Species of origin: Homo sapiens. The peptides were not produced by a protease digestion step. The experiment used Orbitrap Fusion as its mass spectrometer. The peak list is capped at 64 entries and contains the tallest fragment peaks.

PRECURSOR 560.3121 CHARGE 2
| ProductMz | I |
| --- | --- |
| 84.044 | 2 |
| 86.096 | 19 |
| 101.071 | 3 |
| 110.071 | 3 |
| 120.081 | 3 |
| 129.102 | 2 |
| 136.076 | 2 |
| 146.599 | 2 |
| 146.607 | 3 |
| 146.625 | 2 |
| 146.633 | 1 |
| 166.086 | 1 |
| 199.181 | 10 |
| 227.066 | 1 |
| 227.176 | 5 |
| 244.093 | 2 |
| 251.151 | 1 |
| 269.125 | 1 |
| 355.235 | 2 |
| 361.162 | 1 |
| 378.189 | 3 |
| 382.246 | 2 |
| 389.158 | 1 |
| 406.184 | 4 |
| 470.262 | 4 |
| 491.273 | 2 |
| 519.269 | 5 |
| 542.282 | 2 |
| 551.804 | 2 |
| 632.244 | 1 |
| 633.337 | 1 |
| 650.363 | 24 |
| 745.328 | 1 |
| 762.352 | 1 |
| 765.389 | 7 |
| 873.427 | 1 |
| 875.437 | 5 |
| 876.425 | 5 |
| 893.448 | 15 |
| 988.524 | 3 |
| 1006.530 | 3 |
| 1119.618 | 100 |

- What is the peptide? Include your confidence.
  LLQDPGNHLI (0.99)

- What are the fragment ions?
  imm. Q-NH3 84.044
imm. L/I 86.096
imm. Q 101.071
imm. H 110.071
a2 199.181
b2 227.176
int QD 244.093
int HL 251.151
int PGN 269.125
b3 355.235
y3 382.246
int PGNH 406.184
b4 470.262
int PGNHL 519.269
prec-NH3++ 551.804
y6-NH3 633.337
y6 650.363
y7 765.389
b8 875.437
y8-NH3 876.425
y8 893.448
b9 988.524
y9 1006.530
prec 1119.618